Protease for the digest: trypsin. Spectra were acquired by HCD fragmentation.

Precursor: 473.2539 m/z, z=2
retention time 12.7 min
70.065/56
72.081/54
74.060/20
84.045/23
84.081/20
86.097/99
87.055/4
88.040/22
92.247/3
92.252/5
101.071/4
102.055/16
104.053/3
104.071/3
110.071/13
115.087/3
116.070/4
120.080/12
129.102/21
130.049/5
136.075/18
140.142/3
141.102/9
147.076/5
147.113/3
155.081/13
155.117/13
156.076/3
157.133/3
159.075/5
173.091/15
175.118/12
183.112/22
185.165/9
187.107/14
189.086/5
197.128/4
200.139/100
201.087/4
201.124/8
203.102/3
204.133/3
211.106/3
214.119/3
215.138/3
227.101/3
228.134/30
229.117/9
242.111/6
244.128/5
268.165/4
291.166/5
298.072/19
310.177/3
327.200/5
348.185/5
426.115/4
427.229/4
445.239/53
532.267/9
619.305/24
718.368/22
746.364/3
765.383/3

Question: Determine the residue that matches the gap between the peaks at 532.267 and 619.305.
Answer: The step is 87.038; serine (S) has residue mass 87.032 and matches it.

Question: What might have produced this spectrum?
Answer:
#1 NLVSSPGSGK (99%)

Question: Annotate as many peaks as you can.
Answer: 70.065 (P immonium); 72.081 (V immonium); 84.081 (K-NH3 immonium); 86.097 (L/I immonium); 87.055 (a1+); 129.102 (y1-H2O+); 147.113 (y1+); 155.081 (int PG); 187.107 (y2-NH3+); 200.139 (a2+); 204.133 (y2+); 211.106 (b2-NH3+); 214.119 (y5-H2O++); 228.134 (b2+); 242.111 (int SPG); 291.166 (y3+); 310.177 (b3-NH3+); 327.200 (b3+); 348.185 (y4+); 427.229 (y5-H2O+); 445.239 (y5+); 532.267 (y6+); 619.305 (y7+); 718.368 (y8+)